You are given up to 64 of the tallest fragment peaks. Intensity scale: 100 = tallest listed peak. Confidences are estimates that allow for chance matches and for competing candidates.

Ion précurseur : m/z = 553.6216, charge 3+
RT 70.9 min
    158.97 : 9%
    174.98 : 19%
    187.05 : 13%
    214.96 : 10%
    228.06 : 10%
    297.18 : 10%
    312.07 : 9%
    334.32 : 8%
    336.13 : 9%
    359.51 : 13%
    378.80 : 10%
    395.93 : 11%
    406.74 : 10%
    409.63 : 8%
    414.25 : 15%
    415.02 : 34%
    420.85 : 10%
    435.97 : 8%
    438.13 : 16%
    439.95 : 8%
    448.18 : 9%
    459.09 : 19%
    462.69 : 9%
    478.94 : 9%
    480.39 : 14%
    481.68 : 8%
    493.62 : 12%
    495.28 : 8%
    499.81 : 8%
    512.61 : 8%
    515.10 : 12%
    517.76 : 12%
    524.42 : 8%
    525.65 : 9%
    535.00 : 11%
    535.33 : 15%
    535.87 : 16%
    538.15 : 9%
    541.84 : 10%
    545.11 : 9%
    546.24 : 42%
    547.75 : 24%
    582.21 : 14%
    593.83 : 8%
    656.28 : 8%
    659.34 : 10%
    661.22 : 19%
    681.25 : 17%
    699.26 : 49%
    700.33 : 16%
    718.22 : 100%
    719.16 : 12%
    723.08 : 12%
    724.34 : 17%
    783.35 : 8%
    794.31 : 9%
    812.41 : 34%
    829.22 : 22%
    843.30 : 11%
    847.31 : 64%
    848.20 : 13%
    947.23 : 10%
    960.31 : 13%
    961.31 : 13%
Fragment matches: a2 = 158.97, y1 = 174.98, b2 = 187.05, y2 = 312.07, b8^2 = 406.74, b4 = 414.25, y3 = 459.09, b10^2 = 499.81, y4 = 546.24, parent-H2O^3 = 547.75, b6-H2O = 582.21, y5 = 661.22, b7 = 699.26, b7 isotope = 700.33, y6 = 718.22, y6 isotope = 719.16, b8 = 812.41, y7 = 847.31, y7 isotope = 848.20, y8 = 960.31
Putative IDs:
  EGVKSVVIEGDSFHR: confident
Mods: none
Molecular formula: C72H115N21O24
Calculated mass: 1657.8424 Da
Explained intensity: 50%
Backbone bonds with an ion: 10 of 14
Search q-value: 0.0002
Protein: Phosphoribulokinase, plasmid (cfxP, P19924)
Position in protein: 32-46
Taxon: Cupriavidus necator
Precursor neutral mass: 1657.843 Da
Stretches of unproven order: E1-G2, V3-K4, S5-V7

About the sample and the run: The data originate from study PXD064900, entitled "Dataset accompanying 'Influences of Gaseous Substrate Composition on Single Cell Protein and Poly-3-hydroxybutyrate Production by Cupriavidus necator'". Derived from Cupriavidus necator H16. Digest: trypsin. MS instrument: Orbitrap Fusion Lumos. Low-resolution MS/MS; allow 0.5 m/z on fragment masses.